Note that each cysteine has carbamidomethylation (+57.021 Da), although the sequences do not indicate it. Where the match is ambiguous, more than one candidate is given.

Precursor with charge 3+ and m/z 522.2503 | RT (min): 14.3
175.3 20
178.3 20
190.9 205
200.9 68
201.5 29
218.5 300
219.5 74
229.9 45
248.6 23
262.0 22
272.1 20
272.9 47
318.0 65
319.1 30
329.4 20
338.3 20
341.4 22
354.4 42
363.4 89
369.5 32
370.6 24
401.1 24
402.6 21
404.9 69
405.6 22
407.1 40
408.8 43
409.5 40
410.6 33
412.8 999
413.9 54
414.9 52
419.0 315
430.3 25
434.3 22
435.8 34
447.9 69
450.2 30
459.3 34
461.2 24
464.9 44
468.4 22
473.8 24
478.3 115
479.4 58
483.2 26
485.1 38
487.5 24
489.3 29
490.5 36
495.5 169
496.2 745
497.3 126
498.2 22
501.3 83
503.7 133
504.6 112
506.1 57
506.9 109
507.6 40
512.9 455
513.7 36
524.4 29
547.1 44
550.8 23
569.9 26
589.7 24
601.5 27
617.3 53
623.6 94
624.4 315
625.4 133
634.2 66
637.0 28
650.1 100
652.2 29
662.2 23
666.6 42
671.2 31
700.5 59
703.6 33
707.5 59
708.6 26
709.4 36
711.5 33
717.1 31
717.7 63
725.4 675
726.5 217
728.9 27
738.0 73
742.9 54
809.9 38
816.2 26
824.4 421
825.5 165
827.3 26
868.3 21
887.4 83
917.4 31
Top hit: QEREAGGVLDM[Oxidation]DTK (confidence 0.90)
Error: +5.9 ppm
Share of listed intensity explained: 5%
Bond coverage: 2 of 13
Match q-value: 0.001
Source protein: Formate acetyltransferase (C8U37_10827, A0A2T5IKY9)
Protein positions: 56-69
Precursor neutral mass: 1563.729 Da
Ion assignments: 363.4 -> y3 +DTK, 419.0 -> y7^2

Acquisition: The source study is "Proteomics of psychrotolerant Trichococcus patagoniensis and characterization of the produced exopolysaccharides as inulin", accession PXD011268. The biological material was derived from Trichococcus patagoniensis. Cells lysed by French press; 40 µg protein run briefly on SDS gel, Coomassie stained, reduced and carbamidomethylated, cut into 4 slices, in-gel trypsin digestion; nanoLC–LTQ-Orbitrap XL MS/MS. Experimental condition: strain: DSM 18806T; material: cells; treatment: growth at 0 °C; extract: French press lysate, in-gel tryptic digest; fraction: gel slice b. Enzymatic digestion was performed using trypsin. Peptides were fragmented with CID. Fragments were measured at unit resolution, so match them within 0.5 m/z.